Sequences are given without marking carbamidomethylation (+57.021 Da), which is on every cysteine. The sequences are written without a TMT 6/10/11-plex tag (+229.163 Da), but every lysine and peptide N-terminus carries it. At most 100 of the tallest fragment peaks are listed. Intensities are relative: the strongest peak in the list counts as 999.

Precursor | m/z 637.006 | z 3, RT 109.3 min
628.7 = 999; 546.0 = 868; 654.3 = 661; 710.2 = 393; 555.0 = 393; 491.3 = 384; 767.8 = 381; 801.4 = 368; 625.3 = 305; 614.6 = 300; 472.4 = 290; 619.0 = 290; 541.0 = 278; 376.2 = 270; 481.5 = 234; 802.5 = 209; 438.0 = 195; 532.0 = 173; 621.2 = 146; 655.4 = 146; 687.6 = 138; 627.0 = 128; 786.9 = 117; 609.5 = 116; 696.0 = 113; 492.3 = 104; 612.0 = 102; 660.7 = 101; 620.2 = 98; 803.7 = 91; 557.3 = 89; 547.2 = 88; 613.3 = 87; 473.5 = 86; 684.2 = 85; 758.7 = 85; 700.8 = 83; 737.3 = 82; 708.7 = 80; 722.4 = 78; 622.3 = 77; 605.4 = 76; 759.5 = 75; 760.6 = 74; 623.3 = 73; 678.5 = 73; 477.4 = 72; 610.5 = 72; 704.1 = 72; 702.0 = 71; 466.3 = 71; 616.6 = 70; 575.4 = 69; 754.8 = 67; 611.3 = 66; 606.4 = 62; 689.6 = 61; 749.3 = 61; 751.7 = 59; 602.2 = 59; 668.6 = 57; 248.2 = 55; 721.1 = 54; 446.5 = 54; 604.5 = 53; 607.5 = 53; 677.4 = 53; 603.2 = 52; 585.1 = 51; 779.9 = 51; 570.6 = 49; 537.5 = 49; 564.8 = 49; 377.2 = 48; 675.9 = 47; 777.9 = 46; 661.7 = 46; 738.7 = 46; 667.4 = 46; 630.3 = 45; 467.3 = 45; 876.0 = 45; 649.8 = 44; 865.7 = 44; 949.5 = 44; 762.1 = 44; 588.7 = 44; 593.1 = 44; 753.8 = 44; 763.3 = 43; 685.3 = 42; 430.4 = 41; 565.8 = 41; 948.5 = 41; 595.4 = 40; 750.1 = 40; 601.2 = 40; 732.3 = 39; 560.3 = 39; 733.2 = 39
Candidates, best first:
- VHFFNSFFYDK (confidence 0.99)
Formula: C89[13C]8H131N17[15N]2O21
Explained intensity: 50%
Backbone bonds with an ion: 8 of 10
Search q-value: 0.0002
Species: Homo sapiens
Residues the ladder does not order: V1-H2, F4-N5
What each peak is: y1 at 376.2; y2 at 491.3; y3 at 654.3; y4 at 801.4; y5 at 948.5; b2 at 466.3; b3 at 613.3; b5^2 at 438.0; b6^2 at 481.5; b7^2 at 555.0; b8^2 at 628.7; b9^2 at 710.2; b10^2 at 767.8; b6-H2O^2 at 472.4; b7-H2O^2 at 546.0; b9-H2O^2 at 700.8; y1 iso1 at 377.2; y2 iso1 at 492.3; y3 iso1 at 655.4; y4 iso1 at 802.5

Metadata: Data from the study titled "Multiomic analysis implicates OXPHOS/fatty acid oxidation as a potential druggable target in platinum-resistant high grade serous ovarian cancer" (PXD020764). The sample derives from Homo sapiens. Paired high grade serous ovarian cancer cell lines taken from three patients before and after acquiring platinum resistance were treated with carboplatin (8 and 24 hours) or vehicle, in biological triplicate, and profiled by multiomics to find pathways linked to resistance. These runs are the acetylome of the cell lines, multiplexed as six TMT-10plex groups, each with a pooled bridge channel. Sample details: material: cells; health: high grade serous ovarian cancer; extract: acetyl-lysine peptide enrichment (acetylome); multiplexed conditions: cell line pairs (platinum-sensitive and resistant), carboplatin 8 h, 24 h or vehicle, plus bridge channel. Digested with trypsin. Measured on Orbitrap Fusion (CID). The fragment scans are low resolution (about ±0.5 m/z).